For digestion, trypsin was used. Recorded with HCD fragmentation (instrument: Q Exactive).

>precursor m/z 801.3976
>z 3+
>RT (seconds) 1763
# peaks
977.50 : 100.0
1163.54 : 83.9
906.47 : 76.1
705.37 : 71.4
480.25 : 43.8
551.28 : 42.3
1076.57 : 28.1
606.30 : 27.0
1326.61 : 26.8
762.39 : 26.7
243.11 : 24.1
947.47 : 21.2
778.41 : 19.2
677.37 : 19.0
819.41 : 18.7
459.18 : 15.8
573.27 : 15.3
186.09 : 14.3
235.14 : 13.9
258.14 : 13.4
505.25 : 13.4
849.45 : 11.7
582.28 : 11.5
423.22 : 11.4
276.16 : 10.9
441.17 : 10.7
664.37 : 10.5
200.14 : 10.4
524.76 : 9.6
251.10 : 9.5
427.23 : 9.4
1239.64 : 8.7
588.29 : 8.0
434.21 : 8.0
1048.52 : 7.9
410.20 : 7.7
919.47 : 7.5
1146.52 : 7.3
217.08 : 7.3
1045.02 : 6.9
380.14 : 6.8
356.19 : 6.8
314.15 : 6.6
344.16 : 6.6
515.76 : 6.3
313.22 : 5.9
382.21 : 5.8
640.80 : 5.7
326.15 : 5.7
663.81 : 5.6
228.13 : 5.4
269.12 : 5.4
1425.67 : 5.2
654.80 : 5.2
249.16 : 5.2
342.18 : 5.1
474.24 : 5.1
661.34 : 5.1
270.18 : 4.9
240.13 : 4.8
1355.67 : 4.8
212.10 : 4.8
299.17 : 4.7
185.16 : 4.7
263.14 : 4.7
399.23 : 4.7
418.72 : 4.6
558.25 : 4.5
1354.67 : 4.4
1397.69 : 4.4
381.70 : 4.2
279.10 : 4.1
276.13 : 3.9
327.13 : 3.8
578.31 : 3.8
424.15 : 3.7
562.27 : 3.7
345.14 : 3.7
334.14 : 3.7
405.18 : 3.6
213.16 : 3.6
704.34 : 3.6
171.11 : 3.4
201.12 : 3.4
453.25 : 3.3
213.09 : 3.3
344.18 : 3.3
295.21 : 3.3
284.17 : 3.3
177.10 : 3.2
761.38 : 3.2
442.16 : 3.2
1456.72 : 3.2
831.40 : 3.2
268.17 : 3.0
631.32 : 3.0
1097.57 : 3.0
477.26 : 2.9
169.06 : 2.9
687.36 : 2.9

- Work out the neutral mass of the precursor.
  2401.171 Da, from (m/z − 1.00728) × 3.

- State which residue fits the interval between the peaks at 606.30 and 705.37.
  Gap of 99.07 observed, consistent with residue mass 99.07 for valine (V).

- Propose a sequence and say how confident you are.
  - RYNATVGGQTDYVAGANIAGFEK [0.99]

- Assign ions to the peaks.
  171.11,int(VA)
186.09,int(NA)
200.14,int(NI-CO)
201.12,int(TV)
217.08,int(TD)
228.13,int(NI)
235.14,int(YV-CO)
243.11,int(GGQ)
251.10,int(DY-CO)
258.14,y2-H2O
263.14,int(YV)
276.13,int(AGF)
276.16,y2
279.10,int(DY)
299.17,int(ANI)
314.15,int(AGAN)
327.13,int(QTD-H2O)
334.14,int(GFE)
342.18,int(VGGQ)
344.16,int(GGQT)
344.18,b6-H2O^2
345.14,int(QTD)
356.19,int(GANI)
380.14,int(TDY)
381.70,b7^2
405.18,int(AGFE)
410.20,b8^2
423.22,y3
434.21,b3
474.24,b9^2
477.26,a4
480.25,y4
505.25,b4
515.76,b10-H2O^2
524.76,b10^2
551.28,y5
573.27,b11-H2O^2
578.31,a5
582.28,b11^2
588.29,b5-H2O
606.30,b5
654.80,b12-H2O^2
663.81,b12^2
664.37,y6
677.37,a6
687.36,b6-H2O
704.34,b13-H2O^2
705.37,b6
761.38,y7-NH3
762.39,b7
778.41,y7
819.41,b8
849.45,y8
906.47,y9
919.47,a9
947.47,b9
977.50,y10
1048.52,b10
1076.57,y11
1146.52,b11-NH3
1163.54,b11
1239.64,y12
1326.61,b12
1354.67,y13
1355.67,y13+i
1425.67,b13